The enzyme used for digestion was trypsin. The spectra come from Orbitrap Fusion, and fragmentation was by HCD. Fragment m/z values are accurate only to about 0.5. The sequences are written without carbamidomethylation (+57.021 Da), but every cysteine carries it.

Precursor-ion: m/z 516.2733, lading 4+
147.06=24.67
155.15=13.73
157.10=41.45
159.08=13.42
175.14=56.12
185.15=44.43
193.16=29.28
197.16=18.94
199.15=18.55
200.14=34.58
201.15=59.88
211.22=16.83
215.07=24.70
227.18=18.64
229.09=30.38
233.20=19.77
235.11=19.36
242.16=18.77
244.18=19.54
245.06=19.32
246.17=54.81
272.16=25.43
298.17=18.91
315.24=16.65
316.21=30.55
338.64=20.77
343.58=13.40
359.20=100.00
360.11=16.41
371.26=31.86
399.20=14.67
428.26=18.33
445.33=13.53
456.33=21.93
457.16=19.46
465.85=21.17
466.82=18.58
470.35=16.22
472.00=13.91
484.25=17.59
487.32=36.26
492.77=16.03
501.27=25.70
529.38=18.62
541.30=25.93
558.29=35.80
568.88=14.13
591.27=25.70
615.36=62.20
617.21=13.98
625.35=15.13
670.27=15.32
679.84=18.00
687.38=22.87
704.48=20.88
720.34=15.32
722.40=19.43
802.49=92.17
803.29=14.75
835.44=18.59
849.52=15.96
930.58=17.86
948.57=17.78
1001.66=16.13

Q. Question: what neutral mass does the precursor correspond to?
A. Computed: 2061.064 Da. Method: (m/z − 1.00728) × 4.

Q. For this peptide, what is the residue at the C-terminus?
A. R, that is, arginine.

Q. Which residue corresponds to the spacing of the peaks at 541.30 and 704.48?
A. Delta = 163.18; match: tyrosine (Y) (residue mass 163.06).

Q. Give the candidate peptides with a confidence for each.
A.
#1 LKELGYEDIAKDEAQLAR, very high, 99%

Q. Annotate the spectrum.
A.
- 157.10: y(1)-H2O
- 175.14: y(1)
- 242.16: b(2)
- 244.18: y(4)++
- 246.17: y(2)
- 359.20: y(3)
- 360.11: y(3) isotope
- 371.26: b(3)
- 456.33: a(4)
- 465.85: y(8)++ or b(8)-H2O++
- 484.25: b(4)
- 487.32: y(4)
- 501.27: y(9)++
- 541.30: b(5)
- 558.29: y(5) or y(10)++
- 615.36: y(11)++
- 687.38: y(6)
- 704.48: b(6)
- 802.49: y(7)
- 930.58: y(8)
- 948.57: b(8)
- 1001.66: y(9)

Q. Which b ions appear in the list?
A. b2, b3, b4, b5, b6 and b8.

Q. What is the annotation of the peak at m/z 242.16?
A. m/z 242.16 is assigned as b(2), that is, the first 2 residues (LK), charge 1+.

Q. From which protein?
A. 2-isopropylmalate synthase (AB1Y20_001976, A0AB34J9P6), residues 877 to 894.

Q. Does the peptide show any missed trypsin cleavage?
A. 2 missed, following K2 and K11.